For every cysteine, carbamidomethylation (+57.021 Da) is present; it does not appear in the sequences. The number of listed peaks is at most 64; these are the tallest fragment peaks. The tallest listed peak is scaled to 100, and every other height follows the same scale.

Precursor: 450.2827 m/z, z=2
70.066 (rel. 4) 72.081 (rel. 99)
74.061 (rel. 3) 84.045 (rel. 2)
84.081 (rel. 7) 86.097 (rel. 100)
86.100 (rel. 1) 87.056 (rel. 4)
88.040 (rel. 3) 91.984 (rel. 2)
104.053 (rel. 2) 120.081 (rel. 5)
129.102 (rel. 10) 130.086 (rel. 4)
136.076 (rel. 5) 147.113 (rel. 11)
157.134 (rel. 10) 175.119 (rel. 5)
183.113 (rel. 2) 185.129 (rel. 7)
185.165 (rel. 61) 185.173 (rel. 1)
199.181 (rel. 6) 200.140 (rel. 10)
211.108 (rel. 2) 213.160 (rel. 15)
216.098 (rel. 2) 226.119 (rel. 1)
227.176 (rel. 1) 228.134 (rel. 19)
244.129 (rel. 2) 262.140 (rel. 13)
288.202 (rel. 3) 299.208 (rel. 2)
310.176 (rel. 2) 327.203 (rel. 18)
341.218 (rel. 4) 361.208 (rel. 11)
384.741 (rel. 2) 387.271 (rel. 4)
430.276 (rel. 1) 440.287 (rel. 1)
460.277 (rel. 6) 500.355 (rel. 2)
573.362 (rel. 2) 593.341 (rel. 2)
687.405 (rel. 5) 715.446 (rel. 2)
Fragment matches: 147.113 [y1]; 262.140 [y2]; 361.208 [y3]; 460.277 [y4]; 573.362 [y5]; 687.405 [y6]; 213.160 [b2]; 327.203 [b3]; 440.287 [b4]; 129.102 [y1-H2O]; 130.086 [y1-NH3]; 244.129 [y2-H2O]; 310.176 [b3-NH3]; 185.165 [a2]; 299.208 [a3]; 200.140 [int. LN-CO]; 228.134 [int. LN]; 341.218 [int. LNL]; 72.081 [immonium V]; 84.081 [immonium K-NH3]; 86.097 [immonium L/I]; 87.056 [immonium N]; 88.040 [immonium D]
Peptide: VLNLVVDK, probability 99%
PTMs: none
Formula: C41H74N10O12
Calculated monoisotopic mass: 898.5488 Da
Mass error: +2.3 ppm
Backbone bonds with an ion: 6 of 7
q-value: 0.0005
Precursor neutral mass: 898.551 Da
Order not fixed by the main ion series: V1-L2

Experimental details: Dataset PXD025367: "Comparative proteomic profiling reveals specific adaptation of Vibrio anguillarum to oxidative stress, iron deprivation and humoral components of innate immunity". Biological source: Vibrio anguillarum. The proteins underwent trypsin digestion. Measured on Q Exactive (HCD).